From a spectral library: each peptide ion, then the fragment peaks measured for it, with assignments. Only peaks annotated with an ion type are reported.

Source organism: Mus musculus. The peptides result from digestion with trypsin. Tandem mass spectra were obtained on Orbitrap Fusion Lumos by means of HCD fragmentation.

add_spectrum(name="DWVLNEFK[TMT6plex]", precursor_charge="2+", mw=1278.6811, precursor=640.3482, m_z=[120.08, 159.09, 185.16, 213.16, 216.10, 226.08, 228.13, 230.17, 244.09, 258.16, 274.12, 284.10, 286.16, 302.11, 327.20, 357.18, 376.28, 391.16, 401.18, 523.34, 634.38, 652.39, 748.42, 749.40, 766.43, 861.50, 862.49, 879.51, 961.55, 978.58], i=[2, 7, 6, 3, 2, 2, 5, 22, 4, 2, 76, 26, 2, 100, 1, 3, 47, 1, 14, 65, 10, 33, 2, 13, 62, 2, 9, 54, 2, 9], ann=["immonium F", "immonium W", "int VL-CO", "int VL", "int NE-CO", "int NE-H2O", "int LN", "cleaved tag", "int NE", "int WV-CO", "a2", "b2-H2O", "int WV", "b2", "int VLN", "int LNE", "y1", "int NEF", "b3", "y2", "y3-H2O", "y3", "y4-H2O", "y4-NH3", "y4", "y5-H2O", "y5-NH3", "y5", "y6-NH3", "y6"])
Estimated confidence: 99%

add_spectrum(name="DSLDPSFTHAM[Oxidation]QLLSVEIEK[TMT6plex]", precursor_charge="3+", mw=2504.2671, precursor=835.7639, m_z=[120.08, 159.11, 173.13, 175.07, 185.09, 187.11, 201.12, 203.07, 229.12, 230.17, 298.14, 316.15, 376.28, 413.17, 431.18, 487.31, 505.32, 570.27, 618.40, 641.30, 729.43, 747.44, 846.51, 915.53, 933.54, 1046.63, 1071.47, 1159.71, 1218.51, 1282.57, 1287.77, 1346.57, 1370.81, 1441.85, 1459.65], i=[12, 11, 7, 24, 7, 7, 14, 21, 16, 41, 32, 18, 88, 6, 17, 11, 100, 13, 80, 14, 15, 92, 30, 7, 70, 27, 6, 7, 7, 6, 8, 13, 12, 10, 6], ann=["immonium F", "int SV-CO", "int SL-CO", "a2", "int PS", "int SV", "int SL", "b2", "int LD", "cleaved tag", "b3-H2O", "b3", "y1", "b4-H2O", "b4", "y2-H2O", "y2", "int PSFTH", "y3", "int PSFTHA", "y4-H2O", "y4", "y5", "y6-H2O", "y6", "y7", "b10", "y8", "b11", "b12-CH4SO", "y9", "b12", "y10-CH4SO", "y11-CH4SO", "b13"])
Estimated confidence: 98%